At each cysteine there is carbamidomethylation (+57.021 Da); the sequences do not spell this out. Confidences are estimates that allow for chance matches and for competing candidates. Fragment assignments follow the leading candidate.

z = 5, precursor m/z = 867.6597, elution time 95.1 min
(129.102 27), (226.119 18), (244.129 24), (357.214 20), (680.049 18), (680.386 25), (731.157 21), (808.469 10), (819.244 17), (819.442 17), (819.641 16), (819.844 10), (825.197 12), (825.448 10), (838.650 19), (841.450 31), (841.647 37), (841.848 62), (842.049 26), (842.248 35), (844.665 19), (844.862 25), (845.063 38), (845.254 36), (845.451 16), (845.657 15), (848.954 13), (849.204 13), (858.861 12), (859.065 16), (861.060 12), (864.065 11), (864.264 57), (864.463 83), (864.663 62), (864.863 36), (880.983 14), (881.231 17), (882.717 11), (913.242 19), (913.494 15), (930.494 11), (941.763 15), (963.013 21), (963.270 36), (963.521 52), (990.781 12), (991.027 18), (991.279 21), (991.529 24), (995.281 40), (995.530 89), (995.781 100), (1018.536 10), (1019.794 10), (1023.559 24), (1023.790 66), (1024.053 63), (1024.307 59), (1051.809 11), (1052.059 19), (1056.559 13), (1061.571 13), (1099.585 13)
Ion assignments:
808.469  y6
841.450  y14++
963.013  y16++
680.049  y17+++
844.665  y35^5
244.129  b2
357.214  b3
1023.559  b26+++
1099.585  b28+++
226.119  b2-H2O
864.065  p-H2O^5
864.264  p-NH3^5
680.386  y17+++ iso1
844.862  y35^5 iso1
845.063  y35^5 iso2
864.463  p-NH3^5 iso1
864.663  p-NH3^5 iso2
864.863  p-NH3^5 iso3
Likeliest peptide: DKIESLEKQLDDKQNLNRELRSSISKIDETTQRYKL, about even, 60% or another sequence or form, about even, 40%

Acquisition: Proteins were digested with Asp-N. Precursors were fragmented using HCD; instrument: Orbitrap Exploris 480.